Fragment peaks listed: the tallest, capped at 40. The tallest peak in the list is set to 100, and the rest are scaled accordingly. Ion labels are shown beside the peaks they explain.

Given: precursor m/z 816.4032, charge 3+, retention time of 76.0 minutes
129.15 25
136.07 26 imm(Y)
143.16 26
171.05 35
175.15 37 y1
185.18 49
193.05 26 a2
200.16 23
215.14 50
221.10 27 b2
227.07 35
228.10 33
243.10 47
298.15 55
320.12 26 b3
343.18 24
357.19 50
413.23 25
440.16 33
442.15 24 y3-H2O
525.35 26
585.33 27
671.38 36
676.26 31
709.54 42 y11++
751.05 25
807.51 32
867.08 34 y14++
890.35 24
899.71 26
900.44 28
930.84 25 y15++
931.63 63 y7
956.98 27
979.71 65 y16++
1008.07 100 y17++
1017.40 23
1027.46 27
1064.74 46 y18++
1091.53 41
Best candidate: GYVLGPQAEDNVWSLTQEERR (prob. 0.90)
Mods: none
Formula: C106H163N31O36
Calculated monoisotopic mass: 2446.1877 Da
Explained intensity: 38%
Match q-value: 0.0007
Organism: Mycolicibacterium smegmatis
Precursor neutral mass: 2446.188 Da
Order not shown by the fragments: G1-Y2, A8-D10, N11-S14, L15-R20

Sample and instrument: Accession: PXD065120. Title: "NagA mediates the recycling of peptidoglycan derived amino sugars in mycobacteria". The sample under study is from Mycolicibacterium smegmatis. Protein cleavage by trypsin. Analysis was carried out on Orbitrap Fusion. Fragment masses are of low resolution, good to about 0.5 m/z.